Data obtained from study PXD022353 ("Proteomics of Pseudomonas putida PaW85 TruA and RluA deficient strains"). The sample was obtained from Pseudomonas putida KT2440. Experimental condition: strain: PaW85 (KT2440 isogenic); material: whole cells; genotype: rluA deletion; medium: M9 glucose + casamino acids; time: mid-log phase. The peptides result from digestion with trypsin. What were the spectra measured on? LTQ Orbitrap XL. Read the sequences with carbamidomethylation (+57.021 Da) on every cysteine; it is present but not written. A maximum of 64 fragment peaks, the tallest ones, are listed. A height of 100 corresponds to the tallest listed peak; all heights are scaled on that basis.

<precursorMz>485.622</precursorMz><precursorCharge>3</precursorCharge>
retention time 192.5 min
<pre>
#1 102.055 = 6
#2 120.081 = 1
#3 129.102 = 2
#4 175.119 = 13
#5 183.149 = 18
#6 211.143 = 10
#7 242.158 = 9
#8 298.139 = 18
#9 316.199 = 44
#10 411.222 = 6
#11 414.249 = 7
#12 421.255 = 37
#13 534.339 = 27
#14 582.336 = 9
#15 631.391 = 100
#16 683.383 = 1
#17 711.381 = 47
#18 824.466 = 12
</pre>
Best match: KVWPAELPLFVR (99%)
PTMs: none | Intensity explained: 92% | Bonds covered: 7 of 11 | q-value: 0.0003 | Protein's organism: Pseudomonas putida | Neutral mass: 1453.844 Da | Residues the ladder does not order: K1-W3, P4-A5, F10-V11
Explained peaks:
<pre>
#1 102.055 = 6 E immonium
#2 120.081 = 1 F immonium
#3 129.102 = 2 unassigned
#4 175.119 = 13 y1
#5 183.149 = 18 unassigned
#6 211.143 = 10 b2-NH3
#7 242.158 = 9 unassigned
#8 298.139 = 18 PAE internal
#9 316.199 = 44 y5(2+)
#10 411.222 = 6 PAEL internal
#11 414.249 = 7 b3
#12 421.255 = 37 y3
#13 534.339 = 27 y4
#14 582.336 = 9 b5
#15 631.391 = 100 y5
#16 683.383 = 1 a6
#17 711.381 = 47 b6
#18 824.466 = 12 b7
</pre>